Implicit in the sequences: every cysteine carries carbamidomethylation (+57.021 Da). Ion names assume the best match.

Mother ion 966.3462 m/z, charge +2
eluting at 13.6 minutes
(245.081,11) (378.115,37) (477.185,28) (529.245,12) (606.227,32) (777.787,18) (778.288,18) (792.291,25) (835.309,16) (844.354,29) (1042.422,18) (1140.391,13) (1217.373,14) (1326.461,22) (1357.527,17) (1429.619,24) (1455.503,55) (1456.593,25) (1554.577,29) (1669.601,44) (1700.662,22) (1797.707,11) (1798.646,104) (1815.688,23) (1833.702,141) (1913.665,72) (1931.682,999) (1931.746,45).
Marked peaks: y3 at 378.12; y4 at 477.19; y5 at 606.23; y7 at 792.29; y10 at 1217.37; b7 at 529.25; b10 at 844.35; b12 at 1140.39; b14 at 1326.46; b15 at 1455.50; b16 at 1554.58; b16++ at 777.79; b17 at 1669.60; b17++ at 835.31; b18 at 1798.65; y2-H2O at 245.08; b12-H3PO4 at 1042.42; b15-H3PO4 at 1357.53; b16-H3PO4 at 1456.59; b18-H3PO4 at 1700.66; precursor at 1931.68; b16++ 13C at 778.29
What it could be:
1. RGGGSGGGEES[+79.9663]EGEEVDED | 99%
Modifications: phosphorylation on S11 | Formula: C69H107N22O41P | Calculated mass: 1930.6702 Da | Precursor error: +4.0 ppm | Source protein: Transcriptional regulator protein Pur-beta (PURB, Q96QR8) | Position in protein: 294-312 | Organism: Homo sapiens | Precursor neutral mass: 1930.678 Da | Order not shown by the fragments: R1-G7, G8-E9, S11-E12, G13-E14

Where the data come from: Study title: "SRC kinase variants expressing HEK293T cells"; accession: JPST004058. The origin of the sample is Homo sapiens. Experimental condition: strain: HEK293T; material: cell lysate; extract: TiO2 phosphopeptide enrichment. Enzyme: trypsin.